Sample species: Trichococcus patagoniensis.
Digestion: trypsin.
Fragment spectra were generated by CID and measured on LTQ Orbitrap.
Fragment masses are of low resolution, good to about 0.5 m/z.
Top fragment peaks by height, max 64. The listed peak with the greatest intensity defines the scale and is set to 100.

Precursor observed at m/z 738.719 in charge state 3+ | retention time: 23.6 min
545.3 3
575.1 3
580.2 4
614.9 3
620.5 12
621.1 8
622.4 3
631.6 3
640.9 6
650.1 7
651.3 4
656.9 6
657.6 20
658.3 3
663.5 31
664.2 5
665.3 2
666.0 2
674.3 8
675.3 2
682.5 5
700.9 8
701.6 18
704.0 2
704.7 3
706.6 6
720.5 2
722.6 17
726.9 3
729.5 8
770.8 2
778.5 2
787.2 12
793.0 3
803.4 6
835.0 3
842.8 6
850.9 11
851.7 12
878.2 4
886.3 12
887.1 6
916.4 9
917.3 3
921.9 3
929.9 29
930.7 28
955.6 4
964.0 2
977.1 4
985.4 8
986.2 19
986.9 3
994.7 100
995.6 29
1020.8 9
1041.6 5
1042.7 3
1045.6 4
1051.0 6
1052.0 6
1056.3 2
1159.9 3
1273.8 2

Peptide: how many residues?
It has 18 residues.

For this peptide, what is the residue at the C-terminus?
It is arginine (R).

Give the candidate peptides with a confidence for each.
LLESAQENRKELEEIQER
Confidence in the match: 0.99

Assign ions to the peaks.
545.3: y4
620.5: y15+++
663.5: y16+++
674.3: y5
675.3: y5 M+1
722.6: y11++
787.2: y12++
803.4: y6
850.9: y13++
886.3: y14++
916.4: y7
917.3: y7 M+1
929.9: y15++
994.7: y16++
1020.8: b17++
1041.6: b9
1042.7: b9 M+1
1045.6: y8
1051.0: y17++